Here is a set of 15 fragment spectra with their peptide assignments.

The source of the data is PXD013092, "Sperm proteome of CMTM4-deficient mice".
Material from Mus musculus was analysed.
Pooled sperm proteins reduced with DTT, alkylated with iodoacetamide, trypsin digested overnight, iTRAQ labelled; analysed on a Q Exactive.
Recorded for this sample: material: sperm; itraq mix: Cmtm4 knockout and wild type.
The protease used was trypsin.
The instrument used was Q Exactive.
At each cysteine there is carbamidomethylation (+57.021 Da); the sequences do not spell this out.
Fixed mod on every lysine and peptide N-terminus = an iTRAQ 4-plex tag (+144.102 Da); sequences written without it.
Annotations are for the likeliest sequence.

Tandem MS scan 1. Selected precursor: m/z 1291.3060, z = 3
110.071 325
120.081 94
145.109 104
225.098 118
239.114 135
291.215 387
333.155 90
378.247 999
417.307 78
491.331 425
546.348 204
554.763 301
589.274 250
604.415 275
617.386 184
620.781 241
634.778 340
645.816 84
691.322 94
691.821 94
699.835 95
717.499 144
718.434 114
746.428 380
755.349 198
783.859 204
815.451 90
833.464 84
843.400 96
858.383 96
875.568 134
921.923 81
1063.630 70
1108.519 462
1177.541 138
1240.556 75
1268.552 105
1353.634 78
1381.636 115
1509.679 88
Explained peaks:
- 291.215: y(1)
- 378.247: y(2)
- 491.331: y(3)
- 604.415: y(4)
- 717.499: y(5)
- 875.568: y(7)
- 1063.630: y(9)
- 417.307: b(1)
- 546.348: b(2)
- 617.386: b(3)
- 746.428: b(4)
- 833.464: b(5)
- 1108.519: b(7)
- 554.763: b(7)²⁺
- 1268.552: b(8)
- 634.778: b(8)²⁺
- 1381.636: b(9)
- 691.322: b(9)²⁺
- 1509.679: b(10)
- 755.349: b(10)²⁺
- 783.859: b(11)²⁺
- 815.451: b(5)-H2O
- 718.434: a(4)
- 1240.556: a(8)
- 1353.634: a(9)
- 225.098: int HS
- 239.114: int TH
- 333.155: int QGF
- 110.071: immonium H
- 120.081: immonium F
- 145.109: cleaved tag
- 691.821: b(9)²⁺ 13C
What it could be:
1. KEAESCDCLQGFQLTHSLGGGTGSGMGTLLISK, probable, 90%
Calculated mass: 3870.9280 Da | Precursor mass error: -8.2 ppm | Explained intensity: 86% | Precursor neutral mass: 3870.896 Da

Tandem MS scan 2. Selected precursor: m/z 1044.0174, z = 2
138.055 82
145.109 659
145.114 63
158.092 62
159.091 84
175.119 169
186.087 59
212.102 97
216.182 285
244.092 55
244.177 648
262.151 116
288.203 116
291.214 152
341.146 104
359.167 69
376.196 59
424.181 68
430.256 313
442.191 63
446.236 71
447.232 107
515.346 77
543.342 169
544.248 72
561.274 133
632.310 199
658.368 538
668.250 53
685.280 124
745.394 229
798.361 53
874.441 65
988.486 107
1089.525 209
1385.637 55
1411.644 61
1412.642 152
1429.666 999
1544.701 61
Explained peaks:
- 175.119: y(1)
- 262.151: y(2)
- 376.196: y(3)
- 447.232: y(4)
- 561.274: y(5)
- 632.310: y(6)
- 745.394: y(7)
- 874.441: y(8)
- 988.486: y(9)
- 1089.525: y(10)
- 1429.666: y(13)
- 1544.701: y(14)
- 244.177: b(1)
- 430.256: b(2)
- 543.342: b(3)
- 658.368: b(4)
- 158.092: y(1)-NH3
- 359.167: y(3)-NH3
- 544.248: y(5)-NH3
- 1411.644: y(13)-H2O
- 1412.642: y(13)-NH3
- 216.182: a(1)
- 515.346: a(3)
- 186.087: int AN
- 212.102: int PN
- 244.092: int NE
- 341.146: int PNE
- 442.191: int PNET
- 685.280: int PNETNE
- 159.091: immonium W
- 145.109: cleaved tag
What it could be:
1. VWLDPNETNEIANANSR, secure, 99%
Calculated mass: 2086.0201 Da | Precursor mass error: +0.1 ppm | Explained intensity: 90% | Precursor neutral mass: 2086.020 Da

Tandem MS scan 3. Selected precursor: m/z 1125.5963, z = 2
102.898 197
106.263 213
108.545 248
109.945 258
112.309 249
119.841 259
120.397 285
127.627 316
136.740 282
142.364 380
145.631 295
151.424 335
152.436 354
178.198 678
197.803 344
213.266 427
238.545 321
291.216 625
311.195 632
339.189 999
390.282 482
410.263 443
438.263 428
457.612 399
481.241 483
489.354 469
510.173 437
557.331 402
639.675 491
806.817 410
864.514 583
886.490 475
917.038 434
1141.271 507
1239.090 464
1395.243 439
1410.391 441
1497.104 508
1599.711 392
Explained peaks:
- 291.216: y(1)
- 390.282: y(2)
- 489.354: y(3)
- 864.514: y(6)
- 339.189: b(2)
- 438.263: b(3)
- 311.195: a(2)
- 410.263: a(3)
What it could be:
1. GHVFEESQVAGTPMFVVK, probable, 90%
Calculated mass: 2249.1758 Da | Precursor mass error: +1.0 ppm | Explained intensity: 28% | Precursor neutral mass: 2249.178 Da

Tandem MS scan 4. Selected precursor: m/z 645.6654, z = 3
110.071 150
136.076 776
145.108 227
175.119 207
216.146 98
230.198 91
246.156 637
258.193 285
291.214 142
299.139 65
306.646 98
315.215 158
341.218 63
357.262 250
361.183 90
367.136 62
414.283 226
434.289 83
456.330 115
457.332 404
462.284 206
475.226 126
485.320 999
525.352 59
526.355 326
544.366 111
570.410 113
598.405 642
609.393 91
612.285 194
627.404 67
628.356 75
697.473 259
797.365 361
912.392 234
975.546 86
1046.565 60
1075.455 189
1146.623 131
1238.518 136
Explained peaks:
- 175.119: y(1)
- 246.156: y(2)
- 361.183: y(3)
- 475.226: y(4)
- 612.285: y(5)
- 306.646: y(5)²⁺
- 797.365: y(7)
- 912.392: y(8)
- 1075.455: y(9)
- 1238.518: y(10)
- 258.193: b(1)
- 357.262: b(2)
- 414.283: b(3)
- 485.320: b(4)
- 598.405: b(5)
- 697.473: b(6)
- 230.198: a(1)
- 570.410: a(5)
- 341.218: int VGAI
- 367.136: int HND
- 110.071: immonium H
- 136.076: immonium Y
- 145.108: cleaved tag
What it could be:
1. LVGAIVYYDGQHNDAR, secure, 99%
Calculated mass: 1933.9768 Da | Precursor mass error: -1.3 ppm | Explained intensity: 74% | Precursor neutral mass: 1933.974 Da

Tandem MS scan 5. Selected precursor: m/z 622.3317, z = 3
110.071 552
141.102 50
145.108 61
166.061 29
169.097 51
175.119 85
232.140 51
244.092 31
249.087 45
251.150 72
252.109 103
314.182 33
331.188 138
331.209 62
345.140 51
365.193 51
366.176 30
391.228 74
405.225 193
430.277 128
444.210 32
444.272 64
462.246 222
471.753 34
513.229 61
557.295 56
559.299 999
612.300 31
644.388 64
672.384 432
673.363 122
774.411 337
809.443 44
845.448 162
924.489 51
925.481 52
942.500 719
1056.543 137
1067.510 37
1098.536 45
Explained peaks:
- 175.119: y(1)
- 232.140: y(2)
- 331.209: y(3)
- 430.277: y(4)
- 673.363: y(6)
- 774.411: y(7)
- 845.448: y(8)
- 942.500: y(9)
- 471.753: y(9)²⁺
- 1056.543: y(10)
- 331.188: b(1)
- 444.272: b(2)
- 559.299: b(3)
- 672.384: b(4)
- 809.443: b(5)
- 405.225: b(5)²⁺
- 462.246: b(6)²⁺
- 314.182: y(3)-NH3
- 924.489: y(9)-H2O
- 925.481: y(9)-NH3
- 644.388: a(4)
- 141.102: int PA-CO
- 169.097: int PA
- 244.092: int NE
- 251.150: int IH
- 252.109: int HN
- 345.140: int TNE
- 365.193: int IHN
- 366.176: int DIH
- 444.210: int TNEV
- 513.229: int PATNE
- 612.300: int PATNEV
- 110.071: immonium H
- 145.108: cleaved tag
What it could be:
1. WIDIHNPATNEVVGR, secure, 99%
Calculated mass: 1863.9713 Da | Precursor mass error: +1.0 ppm | Explained intensity: 95% | Precursor neutral mass: 1863.973 Da

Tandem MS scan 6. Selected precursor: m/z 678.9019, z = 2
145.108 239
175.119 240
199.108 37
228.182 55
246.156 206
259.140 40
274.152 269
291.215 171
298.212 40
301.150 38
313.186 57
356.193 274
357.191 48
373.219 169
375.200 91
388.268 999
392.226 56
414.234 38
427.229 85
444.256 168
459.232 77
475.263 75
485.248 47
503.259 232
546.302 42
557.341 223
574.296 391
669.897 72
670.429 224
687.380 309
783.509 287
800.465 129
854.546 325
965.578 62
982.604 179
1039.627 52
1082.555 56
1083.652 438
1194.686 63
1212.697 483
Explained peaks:
- 175.119: y(1)
- 373.219: y(3)
- 444.256: y(4)
- 557.341: y(5)
- 670.429: y(6)
- 783.509: y(7)
- 854.546: y(8)
- 982.604: y(9)
- 1083.652: y(10)
- 274.152: b(1)
- 375.200: b(2)
- 503.259: b(3)
- 574.296: b(4)
- 687.380: b(5)
- 800.465: b(6)
- 259.140: y(2)-NH3
- 356.193: y(3)-NH3
- 427.229: y(4)-NH3
- 965.578: y(9)-NH3
- 357.191: b(2)-H2O
- 485.248: b(3)-H2O
- 246.156: a(1)
- 475.263: a(3)
- 546.302: a(4)
- 669.897: p-H2O²⁺
- 199.108: int PT
- 298.212: int ALI
- 301.150: int TQA
- 313.186: int QAL
- 414.234: int TQAL
- 145.108: cleaved tag
What it could be:
1. ETQALILAPTR, secure, 99%
Calculated mass: 1355.7894 Da | Precursor mass error: -0.1 ppm | Explained intensity: 72% | Precursor neutral mass: 1355.789 Da

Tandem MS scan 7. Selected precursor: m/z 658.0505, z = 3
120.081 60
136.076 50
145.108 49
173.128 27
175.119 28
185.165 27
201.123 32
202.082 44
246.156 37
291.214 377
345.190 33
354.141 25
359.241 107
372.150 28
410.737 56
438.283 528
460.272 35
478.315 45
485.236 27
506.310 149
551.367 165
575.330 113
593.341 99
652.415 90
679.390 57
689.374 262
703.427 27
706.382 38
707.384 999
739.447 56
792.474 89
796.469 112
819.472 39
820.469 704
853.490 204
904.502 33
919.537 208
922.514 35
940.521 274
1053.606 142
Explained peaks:
- 291.214: y(1)
- 438.283: y(2)
- 551.367: y(3)
- 652.415: y(4)
- 739.447: y(5)
- 796.469: y(6)
- 853.490: y(7)
- 940.521: y(8)
- 1053.606: y(9)
- 246.156: b(1)
- 359.241: b(2)
- 506.310: b(3)
- 593.341: b(4)
- 707.384: b(5)
- 820.469: b(6)
- 919.537: b(7)
- 922.514: y(8)-H2O
- 575.330: b(4)-H2O
- 689.374: b(5)-H2O
- 478.315: a(3)
- 679.390: a(5)
- 792.474: a(6)
- 173.128: int LS-CO
- 201.123: int LS
- 202.082: int SN
- 120.081: immonium F
- 145.108: cleaved tag
What it could be:
1. TLFSNIVLSGGSTLFK, secure, 99%
Calculated mass: 1971.1284 Da | Precursor mass error: +0.6 ppm | Explained intensity: 92% | Precursor neutral mass: 1971.130 Da

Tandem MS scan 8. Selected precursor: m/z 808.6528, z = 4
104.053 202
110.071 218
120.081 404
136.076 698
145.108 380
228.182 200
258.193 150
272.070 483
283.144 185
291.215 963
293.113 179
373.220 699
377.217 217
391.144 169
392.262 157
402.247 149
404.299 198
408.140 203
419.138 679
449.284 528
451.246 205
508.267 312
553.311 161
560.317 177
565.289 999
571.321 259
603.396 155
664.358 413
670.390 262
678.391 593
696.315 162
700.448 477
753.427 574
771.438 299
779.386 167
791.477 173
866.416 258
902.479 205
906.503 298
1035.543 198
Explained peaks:
- 291.215: y(1)
- 451.246: y(2)
- 508.267: y(3)
- 565.289: y(4)
- 664.358: y(5)
- 779.386: y(6)
- 866.416: y(7)
- 258.193: b(1)
- 373.220: b(2)
- 571.321: b(4)
- 670.390: b(5)
- 771.438: b(6)
- 902.479: b(7)
- 553.311: b(4)-H2O
- 753.427: b(6)-H2O
- 391.144: int MMQ
- 402.247: int EK
- 104.053: immonium M
- 136.076: immonium Y
- 145.108: cleaved tag
What it could be:
1. IDPTVTMMQVEEKPDVTYSDVGGCK, secure, 99%
Calculated mass: 3230.5875 Da | Precursor mass error: -1.7 ppm | Explained intensity: 56% | Precursor neutral mass: 3230.582 Da

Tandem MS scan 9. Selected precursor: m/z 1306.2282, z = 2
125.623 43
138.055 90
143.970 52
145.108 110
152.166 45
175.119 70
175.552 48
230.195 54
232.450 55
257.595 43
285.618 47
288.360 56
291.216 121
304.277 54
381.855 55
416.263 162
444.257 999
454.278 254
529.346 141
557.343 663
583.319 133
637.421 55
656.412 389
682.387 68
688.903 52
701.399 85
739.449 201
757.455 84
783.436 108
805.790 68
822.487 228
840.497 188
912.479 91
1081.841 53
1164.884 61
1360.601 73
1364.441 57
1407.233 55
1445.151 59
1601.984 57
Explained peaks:
- 291.216: y(1)
- 454.278: y(2)
- 583.319: y(3)
- 682.387: y(4)
- 783.436: y(5)
- 912.479: y(6)
- 444.257: b(3)
- 557.343: b(4)
- 656.412: b(5)
- 757.455: b(6)
- 739.449: b(6)-H2O
- 840.497: b(7)-H2O
- 230.195: a(1)
- 416.263: a(3)
- 529.346: a(4)
- 145.108: cleaved tag
What it could be:
1. LGEIVTTIPTIGFNVETVEYK, secure, 99%
Calculated mass: 2610.4400 Da | Precursor mass error: +0.7 ppm | Explained intensity: 71% | Precursor neutral mass: 2610.442 Da

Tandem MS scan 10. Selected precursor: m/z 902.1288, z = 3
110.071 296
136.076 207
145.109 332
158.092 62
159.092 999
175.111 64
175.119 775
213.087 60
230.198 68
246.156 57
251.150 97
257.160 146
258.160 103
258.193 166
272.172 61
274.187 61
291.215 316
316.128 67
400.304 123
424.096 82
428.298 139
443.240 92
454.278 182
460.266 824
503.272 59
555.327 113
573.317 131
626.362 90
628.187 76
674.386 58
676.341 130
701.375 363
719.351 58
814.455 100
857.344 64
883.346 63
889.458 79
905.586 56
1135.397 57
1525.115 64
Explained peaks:
- 291.215: y(1)
- 454.278: y(2)
- 555.327: y(3)
- 626.362: y(4)
- 443.240: y(6)²⁺
- 719.351: y(11)²⁺
- 258.193: b(1)
- 573.317: b(3)
- 701.375: b(4)
- 814.455: b(5)
- 274.187: y(1)-NH3
- 230.198: a(1)
- 213.087: int PD
- 251.150: int LH
- 316.128: int WE
- 110.071: immonium H
- 136.076: immonium Y
- 159.092: immonium W
- 145.109: cleaved tag
What it could be:
1. IWEQIQPDLHTNAECVATYK, secure, 99%
Calculated mass: 2703.3570 Da | Precursor mass error: +2.8 ppm | Explained intensity: 55% | Precursor neutral mass: 2703.365 Da

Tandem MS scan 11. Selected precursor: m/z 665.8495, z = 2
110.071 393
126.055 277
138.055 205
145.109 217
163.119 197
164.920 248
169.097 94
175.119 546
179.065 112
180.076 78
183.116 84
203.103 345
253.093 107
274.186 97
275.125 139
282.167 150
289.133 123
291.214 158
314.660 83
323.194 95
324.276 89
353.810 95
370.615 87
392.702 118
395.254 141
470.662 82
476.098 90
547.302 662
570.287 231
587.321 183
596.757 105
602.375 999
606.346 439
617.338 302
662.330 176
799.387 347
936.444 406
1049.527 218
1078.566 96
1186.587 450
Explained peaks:
- 175.119: y(1)
- 547.302: y(5)
- 662.330: y(6)
- 799.387: y(7)
- 936.444: y(8)
- 1049.527: y(9)
- 282.167: b(1)
- 395.254: b(2)
- 392.702: b(5)²⁺
- 289.133: y(2)-NH3
- 110.071: immonium H
- 145.109: cleaved tag
What it could be:
1. HLHHDAGIMR, secure, 99%
Calculated mass: 1329.6846 Da | Precursor mass error: -0.1 ppm | Explained intensity: 39% | Precursor neutral mass: 1329.684 Da

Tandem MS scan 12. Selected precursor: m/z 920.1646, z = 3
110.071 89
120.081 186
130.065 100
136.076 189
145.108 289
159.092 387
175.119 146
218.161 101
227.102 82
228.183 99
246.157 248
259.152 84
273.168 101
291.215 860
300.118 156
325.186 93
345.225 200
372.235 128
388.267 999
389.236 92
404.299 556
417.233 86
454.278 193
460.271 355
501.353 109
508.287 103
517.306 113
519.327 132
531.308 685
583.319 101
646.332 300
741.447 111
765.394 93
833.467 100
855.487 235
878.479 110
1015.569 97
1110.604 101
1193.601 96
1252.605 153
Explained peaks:
- 291.215: y(1)
- 388.267: y(2)
- 501.353: y(3)
- 389.236: b(2)
- 460.271: b(3)
- 531.308: b(4)
- 741.447: b(6)
- 855.487: b(7)
- 300.118: int PSD
- 325.186: int PIN
- 136.076: immonium Y
- 145.108: cleaved tag
What it could be:
1. MLAAPINPSDINMIQGNYGLLPK, probable, 90%
Calculated mass: 2757.4801 Da | Precursor mass error: -2.9 ppm | Explained intensity: 49% | Precursor neutral mass: 2757.472 Da

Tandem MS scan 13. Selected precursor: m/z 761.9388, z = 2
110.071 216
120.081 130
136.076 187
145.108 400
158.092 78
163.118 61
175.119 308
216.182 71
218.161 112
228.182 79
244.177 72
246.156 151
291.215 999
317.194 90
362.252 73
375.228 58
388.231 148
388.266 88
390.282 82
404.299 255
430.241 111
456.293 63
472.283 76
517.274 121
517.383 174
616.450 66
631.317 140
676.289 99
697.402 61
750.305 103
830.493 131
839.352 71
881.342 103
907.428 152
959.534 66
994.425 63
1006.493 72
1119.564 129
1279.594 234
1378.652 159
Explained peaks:
- 291.215: y(1)
- 404.299: y(2)
- 517.383: y(3)
- 616.450: y(4)
- 246.156: b(1)
- 317.194: b(2)
- 388.231: b(3)
- 517.274: b(4)
- 631.317: b(5)
- 907.428: b(7)
- 1006.493: b(8)
- 218.161: a(1)
- 120.081: immonium F
- 145.108: cleaved tag
What it could be:
1. TAAENEFVLLK, secure, 99%
Calculated mass: 1521.8646 Da | Precursor mass error: -1.0 ppm | Explained intensity: 51% | Precursor neutral mass: 1521.863 Da

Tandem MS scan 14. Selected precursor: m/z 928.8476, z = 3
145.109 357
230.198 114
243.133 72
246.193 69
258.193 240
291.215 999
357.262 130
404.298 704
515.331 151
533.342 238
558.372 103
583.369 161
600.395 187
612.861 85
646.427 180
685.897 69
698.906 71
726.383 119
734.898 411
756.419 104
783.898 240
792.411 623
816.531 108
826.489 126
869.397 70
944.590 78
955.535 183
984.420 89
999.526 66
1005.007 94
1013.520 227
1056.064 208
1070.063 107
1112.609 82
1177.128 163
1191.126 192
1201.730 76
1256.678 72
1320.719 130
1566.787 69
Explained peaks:
- 291.215: y(1)
- 404.298: y(2)
- 533.342: y(3)
- 646.427: y(4)
- 816.531: y(6)
- 944.590: y(8)
- 1201.730: y(11)
- 258.193: b(1)
- 357.262: b(2)
- 600.395: b(4)
- 826.489: b(6)
- 955.535: b(7)
- 612.861: b(9)²⁺
- 734.898: b(11)²⁺
- 792.411: b(12)²⁺
- 1013.520: b(18)²⁺
- 1070.063: b(19)²⁺
- 1191.126: b(21)²⁺
- 515.331: y(3)-H2O
- 583.369: b(4)-NH3
- 726.383: b(11)-NH3²⁺
- 1566.787: b(12)-NH3
- 783.898: b(12)-NH3²⁺
- 1005.007: b(18)-NH3²⁺
- 230.198: a(1)
- 243.133: int EL
- 145.109: cleaved tag
What it could be:
1. IVSRPEELREDDVGTGAGLLEIK, secure, 99%
Calculated mass: 2783.5273 Da | Precursor mass error: -2.3 ppm | Explained intensity: 83% | Precursor neutral mass: 2783.521 Da

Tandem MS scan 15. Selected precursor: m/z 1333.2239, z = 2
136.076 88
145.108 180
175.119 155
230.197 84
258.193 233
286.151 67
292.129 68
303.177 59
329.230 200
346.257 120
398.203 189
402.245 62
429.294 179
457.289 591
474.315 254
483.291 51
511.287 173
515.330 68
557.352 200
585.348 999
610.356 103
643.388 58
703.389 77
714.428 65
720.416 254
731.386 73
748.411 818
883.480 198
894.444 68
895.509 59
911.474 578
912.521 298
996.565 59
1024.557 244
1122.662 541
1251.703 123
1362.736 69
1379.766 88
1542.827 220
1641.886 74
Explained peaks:
- 175.119: y(1)
- 303.177: y(2)
- 402.245: y(3)
- 515.330: y(4)
- 643.388: y(5)
- 714.428: y(6)
- 912.521: y(8)
- 1122.662: y(10)
- 1251.703: y(11)
- 1379.766: y(12)
- 1542.827: y(13)
- 1641.886: y(14)
- 258.193: b(1)
- 329.230: b(2)
- 457.289: b(3)
- 585.348: b(4)
- 748.411: b(5)
- 911.474: b(6)
- 1024.557: b(7)
- 286.151: y(2)-NH3
- 1362.736: y(12)-NH3
- 731.386: b(5)-NH3
- 894.444: b(6)-NH3
- 230.197: a(1)
- 429.294: a(3)
- 557.352: a(4)
- 720.416: a(5)
- 883.480: a(6)
- 996.565: a(7)
- 292.129: int QY
- 398.203: int PTAQ
- 511.287: int PTAQL
- 610.356: int PTAQLV
- 136.076: immonium Y
- 145.108: cleaved tag
What it could be:
1. LAQQYYLVYQEPIPTAQLVQR, secure, 99%
Calculated mass: 2664.4397 Da | Precursor mass error: -2.4 ppm | Explained intensity: 93% | Precursor neutral mass: 2664.433 Da